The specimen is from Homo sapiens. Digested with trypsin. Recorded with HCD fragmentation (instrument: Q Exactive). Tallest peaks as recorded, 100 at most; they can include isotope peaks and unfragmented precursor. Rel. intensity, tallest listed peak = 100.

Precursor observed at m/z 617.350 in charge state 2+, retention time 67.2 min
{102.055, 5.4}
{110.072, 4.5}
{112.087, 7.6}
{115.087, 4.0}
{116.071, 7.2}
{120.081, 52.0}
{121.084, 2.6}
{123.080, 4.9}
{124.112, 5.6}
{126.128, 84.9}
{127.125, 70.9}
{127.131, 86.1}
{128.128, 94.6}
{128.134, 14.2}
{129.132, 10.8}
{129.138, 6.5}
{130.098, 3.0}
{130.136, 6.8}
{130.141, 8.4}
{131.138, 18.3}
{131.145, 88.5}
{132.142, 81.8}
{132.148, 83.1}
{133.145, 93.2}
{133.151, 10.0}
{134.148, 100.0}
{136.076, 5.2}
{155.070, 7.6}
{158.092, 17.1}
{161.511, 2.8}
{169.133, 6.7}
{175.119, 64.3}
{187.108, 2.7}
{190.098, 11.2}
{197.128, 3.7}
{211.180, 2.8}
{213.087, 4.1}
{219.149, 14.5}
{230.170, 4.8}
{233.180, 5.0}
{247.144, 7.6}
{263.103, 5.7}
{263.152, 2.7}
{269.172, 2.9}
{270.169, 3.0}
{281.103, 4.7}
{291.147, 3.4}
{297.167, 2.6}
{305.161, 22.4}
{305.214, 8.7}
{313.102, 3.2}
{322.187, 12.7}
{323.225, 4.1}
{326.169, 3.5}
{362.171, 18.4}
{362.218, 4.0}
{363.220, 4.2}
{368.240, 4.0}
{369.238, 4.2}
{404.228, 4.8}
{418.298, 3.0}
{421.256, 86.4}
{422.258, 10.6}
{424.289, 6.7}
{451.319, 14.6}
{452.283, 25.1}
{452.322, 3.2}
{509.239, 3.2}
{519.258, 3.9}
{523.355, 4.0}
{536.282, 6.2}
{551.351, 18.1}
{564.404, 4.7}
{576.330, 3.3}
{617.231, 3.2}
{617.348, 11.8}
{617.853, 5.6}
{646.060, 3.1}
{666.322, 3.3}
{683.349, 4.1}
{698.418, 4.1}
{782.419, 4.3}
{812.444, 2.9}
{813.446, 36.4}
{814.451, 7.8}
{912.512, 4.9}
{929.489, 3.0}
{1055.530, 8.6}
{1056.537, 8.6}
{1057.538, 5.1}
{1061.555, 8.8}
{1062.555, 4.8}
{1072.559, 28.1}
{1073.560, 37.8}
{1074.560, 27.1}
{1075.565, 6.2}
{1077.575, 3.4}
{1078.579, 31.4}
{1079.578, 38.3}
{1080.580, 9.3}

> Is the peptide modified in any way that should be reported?
Yes. Reportable: a TMTpro tag on the N-terminus.

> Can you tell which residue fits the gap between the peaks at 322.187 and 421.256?
A residue mass of 99.068, that of valine (V), matches the observed gap of 99.069.

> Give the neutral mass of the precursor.
The value is 1232.685 Da, the product of (m/z − 1.00728) and 2.

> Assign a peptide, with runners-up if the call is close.
[+304.2071]-FVFDVFR
Match probability: 99%

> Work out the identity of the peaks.
immonium R-NH3 (112.087), immonium F (120.081), immonium F isotope (121.084), reporter ion (126.128), reporter ion (127.125), reporter ion (127.131), reporter ion (128.128), reporter ion (128.134), reporter ion (129.132), reporter ion (129.138), reporter ion (130.136), reporter ion (130.141), reporter ion (131.138), reporter ion (131.145), reporter ion (132.142), reporter ion (132.148), reporter ion (133.145), reporter ion (133.151), reporter ion (134.148), y1-NH3 (158.092), y1 (175.119), VF-CO internal (219.149), VF internal (247.144), FD internal (263.103), y2-NH3 (305.161), tag ion (305.214), y2 (322.187), VFD internal (362.171), y3-NH3 (404.228), y3 (421.256), y3 isotope (422.258), a1 (424.289), b1 (452.283), FDVF internal (509.239), y4-NH3 (519.258), a2 (523.355), y4 (536.282), b2 (551.351), precursor^2+ (617.348), precursor^2+ isotope (617.853), y5-NH3 (666.322), y5 (683.349), b3 (698.418), y6 (782.419), b4 (813.446), b4 isotope (814.451), b5 (912.512)

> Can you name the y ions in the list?
y1, y2, y3, y4, y5 and y6.

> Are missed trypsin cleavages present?
There are none.